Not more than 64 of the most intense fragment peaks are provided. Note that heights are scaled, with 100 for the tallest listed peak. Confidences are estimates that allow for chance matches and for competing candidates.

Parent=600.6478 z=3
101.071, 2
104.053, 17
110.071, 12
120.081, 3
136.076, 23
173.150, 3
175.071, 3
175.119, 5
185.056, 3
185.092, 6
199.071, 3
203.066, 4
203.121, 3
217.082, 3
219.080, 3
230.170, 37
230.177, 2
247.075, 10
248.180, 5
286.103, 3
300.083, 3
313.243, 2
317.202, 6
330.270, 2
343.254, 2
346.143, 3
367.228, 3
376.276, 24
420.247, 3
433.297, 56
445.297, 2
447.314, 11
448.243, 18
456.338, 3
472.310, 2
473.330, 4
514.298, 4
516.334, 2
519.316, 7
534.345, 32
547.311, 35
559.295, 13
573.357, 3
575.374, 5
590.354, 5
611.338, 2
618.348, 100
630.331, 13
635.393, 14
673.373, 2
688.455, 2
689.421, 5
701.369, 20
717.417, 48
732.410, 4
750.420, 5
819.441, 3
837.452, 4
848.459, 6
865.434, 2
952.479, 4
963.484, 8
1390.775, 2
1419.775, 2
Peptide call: [TMT6plex]-SMVAVMDSDTTGK[TMT6plex]
Probability: 99%
Modifications: a TMT 6/10/11-plex tag on the N-terminus and a TMT 6/10/11-plex tag on K13 | Molecular formula: C69[13C]8H132N16[15N]2O26S2 | Precursor mass error: +0.3 ppm | Share of listed intensity explained: 74% | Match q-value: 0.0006 | Protein match: Calpain small subunit 1 (CAPNS1, P04632) | Location: 146-158 | Measured neutral mass: 1798.922 Da
Assignments:
imm(M)	104.053
internal-DS-CO	175.071
internal-DS-H2O	185.056
internal-DT-H2O	199.071
internal-DS	203.066
internal-DT	217.082
internal-MD-CO	219.080
tag ion	230.170
internal-MD	247.075
b1	317.202
internal-VMD	346.143
y1	376.276
a2	420.247
y2	433.297
b2	448.243
y3-H2O	516.334
a3	519.316
y3	534.345
b3	547.311
a4	590.354
b4	618.348
y4	635.393
a5	689.421
b5	717.417
y5-H2O	732.410
y5	750.420
y6-H2O	819.441
y6	837.452
b6	848.459
y7	952.479
b7	963.484

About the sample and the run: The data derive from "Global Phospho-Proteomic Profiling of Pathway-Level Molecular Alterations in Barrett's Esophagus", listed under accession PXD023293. Species of origin: Homo sapiens. Sample conditions: material: esophageal biopsy; multiplexed: Barrett's esophagus, paired adjacent normal and non-Barrett's control biopsies. The digesting enzyme was trypsin. Tandem mass spectra were obtained on Q Exactive HF-X. Where isotope peaks gave a fragment's charge, it was converted to its singly charged m/z.